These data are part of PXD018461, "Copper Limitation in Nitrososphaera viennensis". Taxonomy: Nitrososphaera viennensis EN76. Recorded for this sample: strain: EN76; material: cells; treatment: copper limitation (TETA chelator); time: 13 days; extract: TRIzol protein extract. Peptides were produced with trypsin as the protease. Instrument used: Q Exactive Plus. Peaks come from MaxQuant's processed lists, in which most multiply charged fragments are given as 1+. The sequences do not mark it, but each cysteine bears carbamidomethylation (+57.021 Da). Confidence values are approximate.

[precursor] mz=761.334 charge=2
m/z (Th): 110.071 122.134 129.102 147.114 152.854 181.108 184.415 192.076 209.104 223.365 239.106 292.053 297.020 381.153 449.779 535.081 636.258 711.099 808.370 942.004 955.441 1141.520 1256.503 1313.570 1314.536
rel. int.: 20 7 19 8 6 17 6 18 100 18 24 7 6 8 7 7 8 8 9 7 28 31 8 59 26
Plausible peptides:
1. AHGDWFNGSNFNR 0.90
Modified residues: none; Chemical formula: C67H88N22O20; Explained intensity: 59%; Bonds covered: 4 of 12; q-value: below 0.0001; Protein match: Uncharacterized protein (NVIE_000760, A0A060HBV5); Location: 83-95; Order taken from the database: A1-H2, G3-D4, N7-R13
Annotation: {"imm. H": 110.071, "a2": 181.108, "b2": 209.104, "b4": 381.153, "y7": 808.370, "y8": 955.441, "y9": 1141.520, "y11": 1313.570}